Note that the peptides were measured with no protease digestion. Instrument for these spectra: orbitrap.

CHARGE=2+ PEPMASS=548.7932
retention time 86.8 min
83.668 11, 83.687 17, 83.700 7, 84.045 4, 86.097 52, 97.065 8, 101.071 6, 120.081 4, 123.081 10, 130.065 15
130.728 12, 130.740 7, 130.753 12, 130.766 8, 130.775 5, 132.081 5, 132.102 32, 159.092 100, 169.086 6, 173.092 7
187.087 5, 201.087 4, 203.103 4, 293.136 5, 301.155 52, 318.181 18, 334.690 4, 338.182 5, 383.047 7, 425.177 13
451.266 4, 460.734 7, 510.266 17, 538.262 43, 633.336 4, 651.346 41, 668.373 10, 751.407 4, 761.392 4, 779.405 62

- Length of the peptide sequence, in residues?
  9 amino acid residues.

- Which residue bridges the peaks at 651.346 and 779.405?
  The gap is 128.059, which matches glutamine (Q), residue mass 128.059.

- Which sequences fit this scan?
  AESHLLQWL
Certainty: 99%
Also possible: -

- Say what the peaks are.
  m/z 132.10: y1
m/z 318.18: y2
m/z 201.09: b2
m/z 425.18: b4
m/z 538.26: b5
m/z 651.35: b6
m/z 779.41: b7
m/z 633.34: b6-18
m/z 761.39: b7-18
m/z 173.09: a2
m/z 510.27: a5
m/z 751.41: a7
m/z 338.18: internal SHL
m/z 451.27: internal SHLL
m/z 84.05: Imm-E-18
m/z 86.10: Imm-L/I
m/z 101.07: Imm-Q
m/z 159.09: Imm-W

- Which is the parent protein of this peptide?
  Pulmonary surfactant-associated protein B (SFTPB, P07988), residues 2 to 10.

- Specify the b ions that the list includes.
  b2, b4, b5, b6 and b7.

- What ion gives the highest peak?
  Ion: Imm-W. m/z: 159.092. Corresponds to the immonium ion of tryptophan.

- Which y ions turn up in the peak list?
  y1 and y2.